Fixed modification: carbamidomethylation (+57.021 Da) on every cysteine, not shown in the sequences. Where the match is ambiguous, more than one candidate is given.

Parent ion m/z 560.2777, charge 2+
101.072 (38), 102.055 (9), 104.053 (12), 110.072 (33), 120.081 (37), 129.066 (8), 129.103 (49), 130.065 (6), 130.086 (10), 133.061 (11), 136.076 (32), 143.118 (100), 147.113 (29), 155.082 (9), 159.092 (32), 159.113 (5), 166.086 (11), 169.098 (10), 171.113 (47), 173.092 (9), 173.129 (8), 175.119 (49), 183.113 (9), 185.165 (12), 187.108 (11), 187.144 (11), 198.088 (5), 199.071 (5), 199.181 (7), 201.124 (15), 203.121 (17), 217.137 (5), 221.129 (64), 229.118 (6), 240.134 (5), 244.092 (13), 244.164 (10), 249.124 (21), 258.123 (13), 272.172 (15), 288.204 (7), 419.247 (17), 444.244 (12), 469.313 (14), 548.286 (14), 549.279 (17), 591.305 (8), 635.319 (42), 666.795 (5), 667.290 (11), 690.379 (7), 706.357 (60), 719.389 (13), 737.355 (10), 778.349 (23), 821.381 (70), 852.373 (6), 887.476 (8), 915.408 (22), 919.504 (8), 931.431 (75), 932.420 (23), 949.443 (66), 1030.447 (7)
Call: AVQDASEMLR
Reliability: very strong, 99%
Not ruled out: -
Modified residues: none | Theoretical neutral mass: 1118.5390 Da | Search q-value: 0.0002 | Source protein: Kinetoplast DNA-associated protein, putative (Tb10.6k15.1600, Q38A85) | Protein positions: 159-168 | Observed mass: 1118.541 Da | Order not shown by the fragments: A1-V2
Interpreted peaks:
ion	m/z
a2	143.118
y8-H2O	931.431
y7	821.381
y8	949.443
y6	706.357
y1	175.119
b2	171.113
y5	635.319
immonium Q	101.072
y8-NH3	932.420
y3	419.247
y4	548.286
int QD	244.092
immonium M	104.053
immonium E	102.055
y2	288.204

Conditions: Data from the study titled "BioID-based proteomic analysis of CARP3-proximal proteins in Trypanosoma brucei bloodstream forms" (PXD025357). Sample origin: Trypanosoma brucei. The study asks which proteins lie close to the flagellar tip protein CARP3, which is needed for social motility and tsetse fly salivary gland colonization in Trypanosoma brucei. Recorded for this sample: material: cells; time: bloodstream form. Protein cleavage by trypsin. Spectrometer: Q Exactive. Note that fragments of known charge are reported as if singly charged.